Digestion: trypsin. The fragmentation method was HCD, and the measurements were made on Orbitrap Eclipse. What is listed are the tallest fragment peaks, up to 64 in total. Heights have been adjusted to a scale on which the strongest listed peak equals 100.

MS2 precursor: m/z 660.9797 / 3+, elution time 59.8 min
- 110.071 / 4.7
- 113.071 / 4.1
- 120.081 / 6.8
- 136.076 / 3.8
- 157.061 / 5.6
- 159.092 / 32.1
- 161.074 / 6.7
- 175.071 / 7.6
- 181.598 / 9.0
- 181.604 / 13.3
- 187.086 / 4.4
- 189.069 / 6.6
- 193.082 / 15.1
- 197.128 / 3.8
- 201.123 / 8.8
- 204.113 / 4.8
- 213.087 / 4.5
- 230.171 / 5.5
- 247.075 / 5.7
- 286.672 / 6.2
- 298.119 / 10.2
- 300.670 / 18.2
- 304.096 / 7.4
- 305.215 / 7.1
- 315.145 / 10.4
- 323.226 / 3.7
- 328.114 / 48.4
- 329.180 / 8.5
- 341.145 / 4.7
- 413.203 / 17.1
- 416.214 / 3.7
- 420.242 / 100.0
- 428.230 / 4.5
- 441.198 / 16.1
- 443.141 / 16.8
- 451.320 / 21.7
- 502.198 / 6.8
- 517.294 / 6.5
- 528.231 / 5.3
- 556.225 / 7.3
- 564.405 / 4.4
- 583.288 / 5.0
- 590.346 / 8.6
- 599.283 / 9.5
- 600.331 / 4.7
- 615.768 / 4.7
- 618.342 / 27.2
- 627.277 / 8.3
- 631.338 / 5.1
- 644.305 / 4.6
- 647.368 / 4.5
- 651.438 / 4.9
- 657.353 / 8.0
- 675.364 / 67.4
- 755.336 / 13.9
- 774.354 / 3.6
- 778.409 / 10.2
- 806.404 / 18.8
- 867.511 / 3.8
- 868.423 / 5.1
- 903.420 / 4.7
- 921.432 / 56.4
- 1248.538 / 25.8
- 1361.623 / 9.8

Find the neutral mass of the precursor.
In daltons, 1979.917, from (m/z − 1.00728) × 3.

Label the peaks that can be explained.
{"159.092": "Imm-W", "161.074": "internal GM-CO", "175.071": "y2-H2O", "189.069": "internal GM", "193.082": "y2", "201.123": "internal LS", "213.087": "internal DP", "247.075": "internal MD", "304.096": "internal GMD", "305.215": "intact tag", "315.145": "internal WQ", "328.114": "internal DPD", "329.180": "internal QLS", "416.214": "y4-H2O", "420.242": "b1", "428.230": "internal IWQ", "441.198": "internal PDDI", "443.141": "internal DPDD", "502.198": "internal PTGMD", "517.294": "b2", "590.346": "a3", "600.331": "b3-H2O", "618.342": "b3", "627.277": "internal PDDIW", "647.368": "a4", "657.353": "b4-H2O", "675.364": "b4", "755.336": "internal PDDIWQ", "778.409": "a5", "806.404": "b5", "903.420": "b6-H2O", "921.432": "b6", "1248.538": "b9", "1361.623": "b10"}

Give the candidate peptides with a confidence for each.
[+304.2071]-DPTGMDPDDIWQLSS
Confidence in the match: secure
Other contenders: none

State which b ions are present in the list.
b1, b2, b3, b4, b5, b6, b9 and b10.

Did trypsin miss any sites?
None.

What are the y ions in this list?
y2.